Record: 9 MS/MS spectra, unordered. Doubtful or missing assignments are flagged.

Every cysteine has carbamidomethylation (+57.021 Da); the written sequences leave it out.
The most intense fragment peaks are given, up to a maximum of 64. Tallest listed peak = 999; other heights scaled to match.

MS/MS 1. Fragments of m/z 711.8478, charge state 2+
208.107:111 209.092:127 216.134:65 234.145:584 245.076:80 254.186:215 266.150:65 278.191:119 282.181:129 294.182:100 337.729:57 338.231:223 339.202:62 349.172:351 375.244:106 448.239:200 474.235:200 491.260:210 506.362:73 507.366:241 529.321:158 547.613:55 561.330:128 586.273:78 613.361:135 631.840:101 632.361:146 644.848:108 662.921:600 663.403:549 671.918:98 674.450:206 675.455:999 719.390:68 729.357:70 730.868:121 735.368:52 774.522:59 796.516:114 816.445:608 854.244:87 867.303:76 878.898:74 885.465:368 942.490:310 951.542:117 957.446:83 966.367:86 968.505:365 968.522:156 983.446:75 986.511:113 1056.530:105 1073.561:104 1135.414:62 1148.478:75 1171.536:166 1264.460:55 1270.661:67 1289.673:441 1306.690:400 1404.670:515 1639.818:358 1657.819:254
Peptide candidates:
1. QPLTS(+79.97)PSALVDSK (prob. 98%)
Mods: phosphorylation on S5 | Formula: C58H100N15O24P | Monoisotopic mass: 1421.6803 Da | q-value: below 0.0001
Fragment assignments: 208.107 is b2-H2O; 209.092 is b2-NH3; 216.134 is y2-H2O; 234.145 is y2; 339.202 is b3; 349.172 is y3; 448.239 is y4; 561.330 is y5; 632.361 is y6; 719.390 is y7; 816.445 is y8; 885.465 is y9-H3PO4; 957.446 is b9-H2O; 983.446 is y9; 986.511 is y10-H3PO4; 1171.536 is b11-H2O

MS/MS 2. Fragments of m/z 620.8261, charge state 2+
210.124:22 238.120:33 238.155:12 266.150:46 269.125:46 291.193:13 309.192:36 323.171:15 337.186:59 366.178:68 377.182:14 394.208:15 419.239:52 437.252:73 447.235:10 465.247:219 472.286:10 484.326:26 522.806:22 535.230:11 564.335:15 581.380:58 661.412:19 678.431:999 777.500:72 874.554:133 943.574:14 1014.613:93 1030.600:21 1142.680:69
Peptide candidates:
1. GAAS(+79.97)PVPPPLVR (prob. 99%)
Mods: phosphorylation on S4 | Formula: C53H90N15O17P | Monoisotopic mass: 1239.6377 Da | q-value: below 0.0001
Fragment assignments: 269.125 is b4-H3PO4; 366.178 is b5-H3PO4; 465.247 is b6-H3PO4; 472.286 is y9-H3PO4^2; 484.326 is y4; 581.380 is y5; 661.412 is y6-NH3; 678.431 is y6; 777.500 is y7; 874.554 is y8; 943.574 is y9-H3PO4; 1014.613 is y10-H3PO4

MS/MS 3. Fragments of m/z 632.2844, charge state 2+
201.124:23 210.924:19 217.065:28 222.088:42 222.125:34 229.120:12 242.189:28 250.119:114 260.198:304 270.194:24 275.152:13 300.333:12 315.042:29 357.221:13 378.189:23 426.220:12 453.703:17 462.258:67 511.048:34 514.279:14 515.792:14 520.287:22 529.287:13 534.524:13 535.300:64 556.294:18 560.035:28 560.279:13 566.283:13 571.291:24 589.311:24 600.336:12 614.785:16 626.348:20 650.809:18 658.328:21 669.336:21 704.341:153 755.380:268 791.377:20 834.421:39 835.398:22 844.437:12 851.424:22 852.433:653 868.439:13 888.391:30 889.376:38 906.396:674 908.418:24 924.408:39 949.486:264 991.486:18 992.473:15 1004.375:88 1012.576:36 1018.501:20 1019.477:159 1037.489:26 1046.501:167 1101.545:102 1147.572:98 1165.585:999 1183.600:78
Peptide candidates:
1. RLSYS(+79.97)DSDLK (prob. 98%)
Mods: phosphorylation on S5 | Formula: C50H83N14O22P | Monoisotopic mass: 1262.5544 Da | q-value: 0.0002
Fragment assignments: 242.189 is y2-H2O; 260.198 is y2; 270.194 is b2; 357.221 is b3; 453.703 is b8-H3PO4^2; 462.258 is y4; 520.287 is b4; 589.311 is b5-H3PO4; 704.341 is b6-H3PO4; 791.377 is b7-H3PO4; 906.396 is b8-H3PO4; 1004.375 is b8; 1019.477 is b9-H3PO4

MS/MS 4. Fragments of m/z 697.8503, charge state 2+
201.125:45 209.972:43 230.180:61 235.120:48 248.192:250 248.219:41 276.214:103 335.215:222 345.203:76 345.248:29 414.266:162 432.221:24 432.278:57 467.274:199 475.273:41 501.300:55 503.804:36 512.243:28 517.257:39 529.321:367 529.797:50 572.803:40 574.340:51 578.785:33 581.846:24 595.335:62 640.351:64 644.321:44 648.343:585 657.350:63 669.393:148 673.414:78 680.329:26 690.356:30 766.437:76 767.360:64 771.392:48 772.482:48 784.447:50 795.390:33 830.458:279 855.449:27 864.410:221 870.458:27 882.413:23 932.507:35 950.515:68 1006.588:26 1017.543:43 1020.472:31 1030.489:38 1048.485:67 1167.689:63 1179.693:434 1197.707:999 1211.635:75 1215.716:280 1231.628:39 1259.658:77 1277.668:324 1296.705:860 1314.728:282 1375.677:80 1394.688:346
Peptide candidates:
1. LRNT(+79.97)PYQAPVR (prob. 60%)
Fragment assignments: 467.274 is b4-H3PO4; 830.458 is y7; 855.449 is b7-H3PO4; 1394.688 is parent

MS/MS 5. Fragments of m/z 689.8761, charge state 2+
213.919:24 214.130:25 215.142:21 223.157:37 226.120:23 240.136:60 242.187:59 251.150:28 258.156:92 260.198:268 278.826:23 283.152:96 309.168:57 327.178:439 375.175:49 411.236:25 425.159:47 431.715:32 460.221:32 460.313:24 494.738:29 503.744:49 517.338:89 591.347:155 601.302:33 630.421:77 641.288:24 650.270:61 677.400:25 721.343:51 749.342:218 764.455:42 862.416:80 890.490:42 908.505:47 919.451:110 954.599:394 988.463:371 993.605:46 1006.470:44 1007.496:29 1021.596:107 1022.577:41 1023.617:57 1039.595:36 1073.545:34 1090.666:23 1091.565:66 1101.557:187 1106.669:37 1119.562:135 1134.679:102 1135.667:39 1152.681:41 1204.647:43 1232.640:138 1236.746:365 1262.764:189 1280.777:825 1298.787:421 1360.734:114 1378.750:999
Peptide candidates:
1. RTS(+79.97)PQVLGSILK (prob. 98%)
Mods: phosphorylation on S3 | Formula: C57H104N17O20P | Monoisotopic mass: 1377.7381 Da | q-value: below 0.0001
Fragment assignments: 226.120 is PQ internal; 242.187 is y2-H2O; 258.156 is b2; 260.198 is y2; 327.178 is b3-H3PO4; 375.175 is b6^2; 411.236 is b8-H3PO4^2; 425.159 is b3; 431.715 is b7^2; 460.221 is b8^2; 460.313 is y4; 494.738 is b9-H2O^2; 503.744 is b9^2; 517.338 is y5; 630.421 is y6; 650.270 is b5; 721.343 is a6; 749.342 is b6; 764.455 is b7-H3PO4; 862.416 is b7; 908.505 is b9-H3PO4; 919.451 is b8; 954.599 is y9; 988.463 is b9-H2O; 1006.470 is b9; 1021.596 is b10-H3PO4; 1023.617 is y10-H3PO4; 1091.565 is a10; 1101.557 is b10-H2O; 1119.562 is b10; 1134.679 is b11-H3PO4; 1204.647 is y11-H2O; 1232.640 is b11; 1378.750 is parent

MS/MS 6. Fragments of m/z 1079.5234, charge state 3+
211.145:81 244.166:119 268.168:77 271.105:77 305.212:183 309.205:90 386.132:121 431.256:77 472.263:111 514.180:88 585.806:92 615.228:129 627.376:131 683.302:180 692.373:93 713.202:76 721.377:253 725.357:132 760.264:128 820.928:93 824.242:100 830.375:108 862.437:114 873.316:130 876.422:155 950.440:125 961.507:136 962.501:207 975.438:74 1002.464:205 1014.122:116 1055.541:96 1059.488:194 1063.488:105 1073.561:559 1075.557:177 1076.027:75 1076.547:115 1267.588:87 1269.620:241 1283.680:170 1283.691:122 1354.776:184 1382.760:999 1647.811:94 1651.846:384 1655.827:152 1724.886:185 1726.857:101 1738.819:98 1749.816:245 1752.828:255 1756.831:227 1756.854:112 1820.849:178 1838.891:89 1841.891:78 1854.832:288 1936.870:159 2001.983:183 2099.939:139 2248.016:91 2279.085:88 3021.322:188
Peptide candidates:
1. RPQQPNPPSAPLVPGLLDQS(+79.97)NPLST(+79.97)PMPK (prob. 60%)
2. RPQQPNPPSAPLVPGLLDQS(+79.97)NPLS(+79.97)TPMPK (prob. 20%)
3. RPQQPNPPSAPLVPGLLDQSNPLS(+79.97)T(+79.97)PMPK (prob. 5%)
These differ only in where the modification sits.
Fragment assignments (first sequence): 244.166 is y2; 268.168 is PGL internal; 472.263 is y4; 585.806 is b11^2; 721.377 is b6; 950.440 is y8; 1055.541 is b10-H2O; 1073.561 is b10; 1283.691 is b12; 1382.760 is b13; 1756.831 is y16-H3PO4; 1854.832 is y16; 1936.870 is y17-NH3

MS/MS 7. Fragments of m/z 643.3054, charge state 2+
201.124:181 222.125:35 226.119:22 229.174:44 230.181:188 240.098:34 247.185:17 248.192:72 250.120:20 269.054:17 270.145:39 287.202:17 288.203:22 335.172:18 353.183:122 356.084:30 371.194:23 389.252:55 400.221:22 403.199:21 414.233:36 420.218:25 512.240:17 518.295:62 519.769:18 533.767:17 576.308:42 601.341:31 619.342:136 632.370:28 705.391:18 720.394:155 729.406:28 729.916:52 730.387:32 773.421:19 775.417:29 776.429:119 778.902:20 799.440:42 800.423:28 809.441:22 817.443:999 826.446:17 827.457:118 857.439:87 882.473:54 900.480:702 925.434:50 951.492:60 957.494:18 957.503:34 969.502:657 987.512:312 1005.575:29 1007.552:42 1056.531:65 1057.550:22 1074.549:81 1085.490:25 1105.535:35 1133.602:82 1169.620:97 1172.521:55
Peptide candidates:
1. ISST(+79.97)PTTETIR (prob. 90%)
2. ISS(+79.97)TPTTETIR (prob. 5%)
These differ only in where the modification sits.
Mods: phosphorylation on T4 | Formula: C50H89N14O23P | Monoisotopic mass: 1284.5963 Da
Fragment assignments (first sequence): 201.124 is b2; 269.054 is ST(+79.97) internal; 270.145 is b3-H2O; 288.203 is y2; 356.084 is SST(+79.97) internal; 371.194 is b4-H3PO4; 389.252 is y3; 400.221 is y7-H2O^2; 518.295 is y4; 619.342 is y5; 720.394 is y6; 799.440 is y7-H2O; 800.423 is y7-NH3; 817.443 is y7; 900.480 is y8-H3PO4; 987.512 is y9-H3PO4; 1074.549 is y10-H3PO4; 1085.490 is y9; 1172.521 is y10

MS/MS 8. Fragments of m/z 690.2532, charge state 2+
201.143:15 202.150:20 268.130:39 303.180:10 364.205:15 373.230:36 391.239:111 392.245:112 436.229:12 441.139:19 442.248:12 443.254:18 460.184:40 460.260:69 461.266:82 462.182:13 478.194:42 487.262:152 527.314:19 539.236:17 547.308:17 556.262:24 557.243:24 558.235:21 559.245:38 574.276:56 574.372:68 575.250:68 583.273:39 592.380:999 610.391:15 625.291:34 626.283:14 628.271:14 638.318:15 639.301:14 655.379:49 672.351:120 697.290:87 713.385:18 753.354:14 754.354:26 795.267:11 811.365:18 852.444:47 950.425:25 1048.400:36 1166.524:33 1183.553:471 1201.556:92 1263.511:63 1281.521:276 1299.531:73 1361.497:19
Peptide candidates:
1. SEDARS(+79.97)S(+79.97)PSQR (prob. 85%)
Mods: phosphorylation on S6 and phosphorylation on S7 | Formula: C46H80N18O27P2 | Monoisotopic mass: 1378.4916 Da | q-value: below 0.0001
Fragment assignments: 303.180 is y2; 487.262 is y4; 559.245 is b5; 628.271 is b6-H3PO4; 795.267 is b7-H3PO4; 950.425 is y8-H3PO4; 1048.400 is y8

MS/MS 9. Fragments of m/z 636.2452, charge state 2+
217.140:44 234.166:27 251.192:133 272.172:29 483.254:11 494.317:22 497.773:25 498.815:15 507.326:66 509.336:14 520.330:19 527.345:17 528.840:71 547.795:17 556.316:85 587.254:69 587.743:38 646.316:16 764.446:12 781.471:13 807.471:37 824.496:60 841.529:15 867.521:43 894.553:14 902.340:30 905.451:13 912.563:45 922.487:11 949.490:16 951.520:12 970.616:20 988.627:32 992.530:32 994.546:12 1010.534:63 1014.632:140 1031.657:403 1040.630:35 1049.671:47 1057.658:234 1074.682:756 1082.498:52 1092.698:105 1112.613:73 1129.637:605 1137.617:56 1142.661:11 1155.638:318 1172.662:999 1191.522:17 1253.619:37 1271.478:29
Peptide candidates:
1. RGDSQECS(+79.97)PR (prob. 50%)
2. RGDS(+79.97)QECSPR (prob. 10%)
These differ only in where the modification sits.
Fragment assignments (first sequence): 272.172 is y2; 587.254 is parent-H3PO4^2; 902.340 is b8-H3PO4; 1271.478 is parent

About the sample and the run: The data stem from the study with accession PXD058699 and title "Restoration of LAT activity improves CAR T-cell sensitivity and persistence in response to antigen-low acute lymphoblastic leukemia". Sampled organism(s): Homo sapiens. Protease for the digest: trypsin. The instrument in this experiment was Q Exactive HF-X. Processing: isotope clusters collapsed and converted to charge 1; other peaks left as measured.